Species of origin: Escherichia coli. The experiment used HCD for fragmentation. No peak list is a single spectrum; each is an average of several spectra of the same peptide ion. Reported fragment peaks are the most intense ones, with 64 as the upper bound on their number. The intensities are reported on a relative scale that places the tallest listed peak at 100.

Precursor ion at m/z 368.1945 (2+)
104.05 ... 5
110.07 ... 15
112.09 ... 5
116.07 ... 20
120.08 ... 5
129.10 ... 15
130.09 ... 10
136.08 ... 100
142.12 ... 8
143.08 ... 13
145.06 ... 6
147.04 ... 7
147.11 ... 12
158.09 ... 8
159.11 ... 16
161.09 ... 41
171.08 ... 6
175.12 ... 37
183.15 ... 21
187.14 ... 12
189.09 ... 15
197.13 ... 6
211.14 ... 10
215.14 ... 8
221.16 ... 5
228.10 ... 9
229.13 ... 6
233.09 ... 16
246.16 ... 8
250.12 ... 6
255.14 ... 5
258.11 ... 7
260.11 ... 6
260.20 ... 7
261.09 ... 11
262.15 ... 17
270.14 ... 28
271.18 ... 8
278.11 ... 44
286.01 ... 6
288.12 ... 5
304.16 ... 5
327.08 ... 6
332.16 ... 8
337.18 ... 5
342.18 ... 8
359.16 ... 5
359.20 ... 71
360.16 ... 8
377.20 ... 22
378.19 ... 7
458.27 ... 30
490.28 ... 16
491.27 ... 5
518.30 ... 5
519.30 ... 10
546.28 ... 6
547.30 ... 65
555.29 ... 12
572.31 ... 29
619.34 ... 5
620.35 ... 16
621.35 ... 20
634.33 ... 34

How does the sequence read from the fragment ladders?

A neutral mass of 734.374 Da follows from the precursor at m/z 368.1945 with charge 2+.

Reading from the C-terminal end, the y series starts at water plus a proton (19.018):
y1 175.12: +156.10 = R
y2 246.16: +71.04 = A
y3 377.20: +131.04 = M
y4 490.28: +113.08 = L/I
y5 547.30: +57.02 = G
y6 634.33: +87.03 = S
Difference between MH+ and the last y ion: 101.05 = T

With a calculated mass of 734.375 Da, TSGLMAR is the matched peptide. The steps do not tell L from I, so the letters chosen there are not shown by the ladders.

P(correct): 0.99
Peak identities:
mz,ion
175.12,y1
246.16,y2
377.20,y3
490.28,y4
547.30,y5
634.33,y6
189.09,b2
158.09,y1-NH3
229.13,y2-NH3
171.08,b2-H2O
228.10,b3-H2O
161.09,a2
104.05,Imm-M
112.09,Imm-R-NH3